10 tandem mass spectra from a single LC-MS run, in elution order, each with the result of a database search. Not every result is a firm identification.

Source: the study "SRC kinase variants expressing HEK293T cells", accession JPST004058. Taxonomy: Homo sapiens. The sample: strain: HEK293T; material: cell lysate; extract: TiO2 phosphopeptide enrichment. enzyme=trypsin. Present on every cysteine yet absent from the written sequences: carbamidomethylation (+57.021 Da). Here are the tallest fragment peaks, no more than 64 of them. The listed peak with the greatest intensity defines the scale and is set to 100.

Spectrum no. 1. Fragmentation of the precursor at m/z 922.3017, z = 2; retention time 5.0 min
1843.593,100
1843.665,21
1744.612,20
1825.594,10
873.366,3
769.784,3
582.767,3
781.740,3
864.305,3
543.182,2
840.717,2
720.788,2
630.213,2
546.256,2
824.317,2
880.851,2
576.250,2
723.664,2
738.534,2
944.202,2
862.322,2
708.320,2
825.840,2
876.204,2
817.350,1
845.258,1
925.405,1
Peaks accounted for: 543.18 (y5), 862.32 (b7), 1843.59 (precursor)
Leading candidate: CEGKEEEEET(+79.97)DGS(+79.97)GK
How sure: 60%
Alternative assignments: none of these (40%)

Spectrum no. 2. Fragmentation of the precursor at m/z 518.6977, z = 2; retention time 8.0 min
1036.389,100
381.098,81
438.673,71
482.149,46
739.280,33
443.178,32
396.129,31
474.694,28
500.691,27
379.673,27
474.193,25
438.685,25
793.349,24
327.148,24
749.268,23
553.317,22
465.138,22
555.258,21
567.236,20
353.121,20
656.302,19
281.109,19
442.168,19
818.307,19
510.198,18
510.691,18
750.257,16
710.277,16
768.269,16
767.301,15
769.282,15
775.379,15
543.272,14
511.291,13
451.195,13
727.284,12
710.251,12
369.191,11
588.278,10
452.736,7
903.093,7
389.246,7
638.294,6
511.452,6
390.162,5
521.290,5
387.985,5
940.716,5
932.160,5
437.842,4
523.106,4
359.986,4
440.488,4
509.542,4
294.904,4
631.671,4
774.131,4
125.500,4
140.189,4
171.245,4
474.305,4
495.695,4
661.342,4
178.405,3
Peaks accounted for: 381.10 (b2), 638.29 (y6-H2O), 656.30 (y6), 793.35 (y7), 1036.39 (precursor)
Leading candidate: Y(+79.97)HGSSYSR
How sure: 90%
Alternative assignments: nothing close
Chemical formula: C41H58N13O17P | Protein: Early lymphoid activation gene protein (DIAPH2-AS1, Q14236) | Location: 54-61 | Species: Homo sapiens | Order not shown by the fragments: G3-R8

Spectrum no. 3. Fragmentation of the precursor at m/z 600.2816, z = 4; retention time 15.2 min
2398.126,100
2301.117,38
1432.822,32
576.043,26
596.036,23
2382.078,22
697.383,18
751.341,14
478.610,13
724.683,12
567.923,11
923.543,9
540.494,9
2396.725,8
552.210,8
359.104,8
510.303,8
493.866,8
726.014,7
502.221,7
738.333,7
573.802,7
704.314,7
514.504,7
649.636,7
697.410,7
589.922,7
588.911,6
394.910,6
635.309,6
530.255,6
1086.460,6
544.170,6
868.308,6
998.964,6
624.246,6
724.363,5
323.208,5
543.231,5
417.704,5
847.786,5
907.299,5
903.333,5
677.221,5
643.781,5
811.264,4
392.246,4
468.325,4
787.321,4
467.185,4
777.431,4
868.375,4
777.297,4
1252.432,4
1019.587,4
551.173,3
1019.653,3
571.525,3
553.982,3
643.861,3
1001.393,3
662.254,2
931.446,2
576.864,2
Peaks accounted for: 635.31 (y12(2+)), 738.33 (y7), 751.34 (b20(3+)), 931.45 (y17(2+)), 1001.39 (b8), 1086.46 (y19(2+))
Leading candidate: LLET(+79.97)PIS(+79.97)SKSQSKTTQSGMSK
How sure: 35%
Alternative assignments: LLET(+79.97)PISS(+79.97)KSQSKTTQSGMSK (30%); none of these (35%)
The peaks do not settle the modification site.

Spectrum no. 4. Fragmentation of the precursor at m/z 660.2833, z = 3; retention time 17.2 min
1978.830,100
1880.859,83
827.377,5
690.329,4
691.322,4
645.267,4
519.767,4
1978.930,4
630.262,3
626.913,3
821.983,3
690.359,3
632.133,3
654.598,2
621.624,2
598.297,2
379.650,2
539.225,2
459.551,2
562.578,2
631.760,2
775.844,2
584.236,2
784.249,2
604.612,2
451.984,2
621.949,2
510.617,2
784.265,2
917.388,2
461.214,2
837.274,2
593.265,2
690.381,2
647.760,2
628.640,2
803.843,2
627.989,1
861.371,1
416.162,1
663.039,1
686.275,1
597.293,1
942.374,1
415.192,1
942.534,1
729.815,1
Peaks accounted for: 593.27 (y5), 598.30 (y11(2+)), 604.61 (y16(3+)), 645.27 (b11(2+)), 654.60 (precursor-NH3(3+)), 686.28 (b6-H3PO4), 690.33 (y6), 775.84 (y14-H2O(2+)), 784.25 (b6), 803.84 (b15-H3PO4(2+)), 827.38 (y7), 837.27 (b7-H2O), 1978.83 (precursor)
Leading candidate: S(+79.97)RSDEEASPLHPACSQK
How sure: 45%
Alternative assignments: SRS(+79.97)DEEASPLHPACSQK (45%)
The peaks do not settle the modification site.
Protein: Pleckstrin homology domain-containing family M member 2 (PLEKHM2, Q8IWE5) | Location: 327-343 | Species: Homo sapiens

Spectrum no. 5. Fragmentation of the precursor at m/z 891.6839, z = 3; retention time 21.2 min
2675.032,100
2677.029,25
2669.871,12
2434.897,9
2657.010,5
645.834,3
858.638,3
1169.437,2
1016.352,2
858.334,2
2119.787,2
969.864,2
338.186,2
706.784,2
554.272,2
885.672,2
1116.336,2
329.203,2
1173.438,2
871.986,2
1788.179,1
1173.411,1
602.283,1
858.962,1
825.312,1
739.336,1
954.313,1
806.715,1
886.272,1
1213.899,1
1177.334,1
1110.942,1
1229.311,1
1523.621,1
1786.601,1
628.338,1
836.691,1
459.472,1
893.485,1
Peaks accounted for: 338.19 (b3), 602.28 (y6), 739.34 (y7), 885.67 (precursor-H2O(3+)), 1523.62 (y13-H2O), 2119.79 (y17), 2434.90 (y20)
Leading candidate: THVESCCEETY(+79.97)ETLDHGSEPGR
How sure: 40%
Alternative assignments: THVESCCEETYET(+79.97)LDHGSEPGR (5%); THVES(+79.97)CCEETYETLDHGSEPGR (5%); none of these (50%)
The peaks do not settle the modification site.

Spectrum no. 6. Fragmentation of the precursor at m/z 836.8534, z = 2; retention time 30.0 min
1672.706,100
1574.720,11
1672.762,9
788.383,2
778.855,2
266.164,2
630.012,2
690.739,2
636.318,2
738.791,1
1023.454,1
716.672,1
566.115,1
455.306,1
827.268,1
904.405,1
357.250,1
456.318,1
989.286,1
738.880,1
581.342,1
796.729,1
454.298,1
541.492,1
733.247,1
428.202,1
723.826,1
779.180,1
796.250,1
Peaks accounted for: 266.16 (b2), 357.25 (y3), 454.30 (y4), 723.83 (y12-H3PO4(2+)), 1672.71 (precursor)
Leading candidate: KHS(+79.97)EEAEFT(+79.97)PPLK
How sure: 90%
Alternative assignments: nothing close
Chemical formula: C68H107N17O28P2 | Protein: DNA-directed RNA polymerase I subunit RPA43 (POLR1F, Q3B726) | Location: 314-326 | Species: Homo sapiens | Order not shown by the fragments: K1-H2, S3-T9, P11-K13

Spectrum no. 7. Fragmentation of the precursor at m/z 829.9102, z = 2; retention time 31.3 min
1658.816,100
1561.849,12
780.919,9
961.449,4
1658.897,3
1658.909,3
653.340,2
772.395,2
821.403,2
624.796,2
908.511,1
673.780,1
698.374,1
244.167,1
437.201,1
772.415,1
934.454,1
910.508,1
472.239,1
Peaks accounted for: 244.17 (y2), 653.34 (b6-H3PO4), 698.37 (y6), 772.40 (y13(2+)), 780.92 (precursor-H3PO4(2+)), 821.40 (precursor-NH3(2+)), 908.51 (y8), 961.45 (b8), 1658.82 (precursor)
Leading candidate: DAQRLS(+79.97)PIPEEVPK
How sure: 90%
Alternative assignments: nothing close
Chemical formula: C69H116N19O26P | Protein: Remodeling and spacing factor 1 (RSF1, Q96T23) | Location: 599-612 | Species: Homo sapiens | Order not shown by the fragments: A2-S6, P7-I8, P9-V12, P13-K14

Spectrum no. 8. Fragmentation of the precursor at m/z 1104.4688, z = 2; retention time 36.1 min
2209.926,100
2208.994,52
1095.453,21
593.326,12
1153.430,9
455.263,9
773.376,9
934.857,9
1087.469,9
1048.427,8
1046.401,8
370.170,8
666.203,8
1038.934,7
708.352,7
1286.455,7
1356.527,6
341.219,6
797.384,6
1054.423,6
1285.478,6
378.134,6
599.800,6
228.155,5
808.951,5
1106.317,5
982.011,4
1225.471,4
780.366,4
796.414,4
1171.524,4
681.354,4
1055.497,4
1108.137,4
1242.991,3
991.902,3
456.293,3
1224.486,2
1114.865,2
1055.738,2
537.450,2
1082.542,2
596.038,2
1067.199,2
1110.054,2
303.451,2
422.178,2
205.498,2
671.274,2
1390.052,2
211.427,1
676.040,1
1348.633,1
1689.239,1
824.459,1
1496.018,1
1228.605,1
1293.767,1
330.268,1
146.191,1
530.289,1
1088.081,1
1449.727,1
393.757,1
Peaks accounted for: 341.22 (b3), 455.26 (b4), 593.33 (y5), 681.35 (b6), 708.35 (y6), 1038.93 (y18-H2O(2+)), 1055.50 (b10), 1095.45 (precursor-H2O(2+)), 1153.43 (y9), 1224.49 (y10)
Leading candidate: LNINPEDGMADYS(+79.97)DPSYVK
How sure: 55%
Alternative assignments: LNINPEDGMADY(+79.97)SDPSYVK (35%)
The peaks do not settle the modification site.
Protein: Cell division cycle 5-like protein (CDC5L, Q99459) | Location: 448-466 | Species: Homo sapiens

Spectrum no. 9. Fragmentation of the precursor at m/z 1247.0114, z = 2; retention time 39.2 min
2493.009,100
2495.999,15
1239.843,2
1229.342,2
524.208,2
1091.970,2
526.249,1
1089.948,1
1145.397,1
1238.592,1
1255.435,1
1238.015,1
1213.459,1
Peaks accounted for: 524.21 (b5), 526.25 (y4), 1238.02 (precursor-H2O(2+)), 2493.01 (precursor)
Leading candidate: DAEAHPWLSDY(+79.97)DDLTSATYDK
How sure: 25%
Alternative assignments: DAEAHPWLS(+79.97)DYDDLTSATYDK (15%); DAEAHPWLSDYDDLTS(+79.97)ATYDK (10%); DAEAHPWLSDYDDLT(+79.97)SATYDK (5%); none of these (45%)
The peaks do not settle the modification site.

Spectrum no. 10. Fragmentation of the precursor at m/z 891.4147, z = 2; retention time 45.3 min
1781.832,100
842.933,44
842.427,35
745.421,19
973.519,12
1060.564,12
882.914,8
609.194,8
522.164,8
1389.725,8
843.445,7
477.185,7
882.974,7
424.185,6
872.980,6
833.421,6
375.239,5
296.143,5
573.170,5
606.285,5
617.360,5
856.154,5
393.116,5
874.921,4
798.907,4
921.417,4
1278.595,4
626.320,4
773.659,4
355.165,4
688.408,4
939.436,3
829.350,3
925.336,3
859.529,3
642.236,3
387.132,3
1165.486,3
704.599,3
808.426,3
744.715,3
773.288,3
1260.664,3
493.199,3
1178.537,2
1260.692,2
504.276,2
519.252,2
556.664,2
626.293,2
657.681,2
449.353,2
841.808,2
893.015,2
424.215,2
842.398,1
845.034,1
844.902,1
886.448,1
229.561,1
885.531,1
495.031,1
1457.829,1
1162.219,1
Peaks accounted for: 355.17 (internal PQE), 375.24 (y3), 393.12 (b3), 424.19 (b4-H3PO4), 504.28 (y4), 522.16 (b4), 609.19 (b5), 617.36 (y5), 688.41 (y6), 745.42 (y7), 798.91 (y15-H2O(2+)), 842.43 (precursor-H3PO4(2+)), 842.93 (precursor-H3PO4(2+) 13C), 882.91 (precursor-NH3(2+)), 939.44 (b9-H3PO4), 973.52 (y9), 1060.56 (y10), 1165.49 (b11), 1260.69 (y12), 1389.73 (y13), 1781.83 (precursor)
Leading candidate: S(+79.97)PQESLSDLGAIESLR
How sure: 99%
Alternative assignments: nothing close
Chemical formula: C71H121N20O31P | Protein: Syndetin (VPS50, Q96JG6) | Location: 15-30 | Species: Homo sapiens | Order not shown by the fragments: S1-Q3, D8-L9, S14-R16